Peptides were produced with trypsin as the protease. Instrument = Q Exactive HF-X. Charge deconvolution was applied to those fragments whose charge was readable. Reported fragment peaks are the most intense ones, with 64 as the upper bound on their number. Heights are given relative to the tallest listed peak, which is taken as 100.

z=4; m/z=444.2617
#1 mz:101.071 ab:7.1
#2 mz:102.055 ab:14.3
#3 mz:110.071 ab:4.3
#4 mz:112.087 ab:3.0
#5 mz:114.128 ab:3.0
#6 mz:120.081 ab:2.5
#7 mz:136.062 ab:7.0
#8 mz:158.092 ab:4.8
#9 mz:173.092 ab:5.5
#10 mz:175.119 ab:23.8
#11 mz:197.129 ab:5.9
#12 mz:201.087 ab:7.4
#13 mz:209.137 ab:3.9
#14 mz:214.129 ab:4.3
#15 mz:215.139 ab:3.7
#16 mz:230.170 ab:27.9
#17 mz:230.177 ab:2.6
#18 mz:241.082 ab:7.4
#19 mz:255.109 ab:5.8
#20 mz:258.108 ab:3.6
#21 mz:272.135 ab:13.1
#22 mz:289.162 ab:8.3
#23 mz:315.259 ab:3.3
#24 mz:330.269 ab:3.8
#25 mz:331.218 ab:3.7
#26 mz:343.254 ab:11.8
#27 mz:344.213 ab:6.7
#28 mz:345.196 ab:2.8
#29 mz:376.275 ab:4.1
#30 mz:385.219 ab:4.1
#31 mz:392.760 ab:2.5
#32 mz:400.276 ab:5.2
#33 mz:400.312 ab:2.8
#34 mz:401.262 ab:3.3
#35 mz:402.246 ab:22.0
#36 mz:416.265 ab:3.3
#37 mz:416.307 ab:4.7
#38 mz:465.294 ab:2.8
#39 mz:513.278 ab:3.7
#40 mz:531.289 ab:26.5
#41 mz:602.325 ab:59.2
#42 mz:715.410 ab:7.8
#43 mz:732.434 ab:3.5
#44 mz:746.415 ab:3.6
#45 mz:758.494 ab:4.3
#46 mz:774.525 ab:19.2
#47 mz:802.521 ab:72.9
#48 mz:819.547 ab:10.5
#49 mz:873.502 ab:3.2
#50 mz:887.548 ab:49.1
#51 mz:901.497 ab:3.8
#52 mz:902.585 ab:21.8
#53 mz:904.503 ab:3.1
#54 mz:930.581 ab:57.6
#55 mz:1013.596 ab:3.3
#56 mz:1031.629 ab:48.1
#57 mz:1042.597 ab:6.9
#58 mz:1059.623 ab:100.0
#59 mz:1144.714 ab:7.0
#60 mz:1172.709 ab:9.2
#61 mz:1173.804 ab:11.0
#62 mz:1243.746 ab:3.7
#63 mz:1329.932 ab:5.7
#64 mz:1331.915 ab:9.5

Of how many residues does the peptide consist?
Residue count: 11.

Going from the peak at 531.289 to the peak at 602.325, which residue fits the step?
Gap of 71.036 observed, consistent with residue mass 71.037 for alanine (A).

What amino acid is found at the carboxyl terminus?
R, arginine.

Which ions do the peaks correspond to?
101.071 is imm(Q) | 102.055 is imm(E) | 112.087 is imm(R-NH3) | 158.092 is y1-NH3 | 173.092 is internal-AE-CO | 175.119 is y1 | 201.087 is internal-AE | 230.170 is intact tag | 258.108 is internal-QE | 272.135 is y2-NH3 | 289.162 is y2 | 344.213 is b1 | 385.219 is y3-NH3 | 392.760 is b3-H2O²⁺ | 402.246 is y3 | 513.278 is y4-H2O | 531.289 is y4 | 602.325 is y5 | 715.410 is y6 | 774.525 is a3 | 802.521 is b3 | 902.585 is a4 | 930.581 is b4 | 1031.629 is a5 | 1042.597 is b5-NH3 | 1059.623 is b5 | 1144.714 is a6 | 1172.709 is b6 | 1243.746 is b7

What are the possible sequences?
[TMT6plex]-NTK[TMT6plex]QEIAEINR, 99%

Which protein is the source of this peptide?
Keratin, type II cytoskeletal 6A (KRT6A, P02538), residues 376 to 386; number of other genes with the same peptide: 2.

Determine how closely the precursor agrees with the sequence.
Using the theoretical m/z of 444.2610, one obtains an error of +1.5 ppm.

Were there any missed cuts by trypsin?
1 (after K3).

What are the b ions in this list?
b1, b3, b4, b5, b6 and b7.